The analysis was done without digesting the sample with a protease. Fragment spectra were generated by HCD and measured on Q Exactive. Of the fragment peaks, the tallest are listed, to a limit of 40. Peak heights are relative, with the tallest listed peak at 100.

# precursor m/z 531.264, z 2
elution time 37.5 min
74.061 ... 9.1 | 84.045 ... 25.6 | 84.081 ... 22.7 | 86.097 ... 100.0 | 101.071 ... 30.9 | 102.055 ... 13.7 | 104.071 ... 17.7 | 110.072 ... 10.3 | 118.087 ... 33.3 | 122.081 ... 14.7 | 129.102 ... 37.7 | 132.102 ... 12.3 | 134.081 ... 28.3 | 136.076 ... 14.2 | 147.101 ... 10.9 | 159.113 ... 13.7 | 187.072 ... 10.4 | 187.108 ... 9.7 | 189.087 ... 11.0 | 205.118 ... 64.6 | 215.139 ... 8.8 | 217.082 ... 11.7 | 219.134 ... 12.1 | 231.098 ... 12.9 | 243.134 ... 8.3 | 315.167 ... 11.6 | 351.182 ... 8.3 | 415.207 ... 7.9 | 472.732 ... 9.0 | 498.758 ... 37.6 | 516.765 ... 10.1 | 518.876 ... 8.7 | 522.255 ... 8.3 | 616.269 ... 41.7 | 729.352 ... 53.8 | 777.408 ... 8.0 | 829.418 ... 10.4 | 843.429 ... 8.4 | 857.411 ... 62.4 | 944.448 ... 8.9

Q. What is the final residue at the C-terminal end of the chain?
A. Valine, symbol V.

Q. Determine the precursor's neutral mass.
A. In daltons, 1060.513, from (m/z − 1.00728) × 2.

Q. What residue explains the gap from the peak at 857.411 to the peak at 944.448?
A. The residue mass of serine (S) is 87.032, which matches the gap of 87.037.

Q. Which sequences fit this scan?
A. NERSEIQSV [confident]

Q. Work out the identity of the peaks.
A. 84.045 -> immonium E-H2O | 86.097 -> immonium L/I | 101.071 -> immonium Q | 102.055 -> immonium E | 118.087 -> y1 | 187.108 -> y2-H2O | 189.087 -> int(SE-CO) | 205.118 -> y2 | 215.139 -> int(EI-CO) | 217.082 -> int(SE) | 243.134 -> int(EI) | 315.167 -> y3-H2O | 522.255 -> precursor-H2O(2+) | 616.269 -> b5 | 729.352 -> b6 | 829.418 -> a7 | 857.411 -> b7 | 944.448 -> b8

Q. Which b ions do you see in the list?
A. b5, b6, b7 and b8.

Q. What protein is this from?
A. tRNA (32-2'-O)-methyltransferase regulator THADA (THADA, Q6YHU6), residues 1644 to 1652.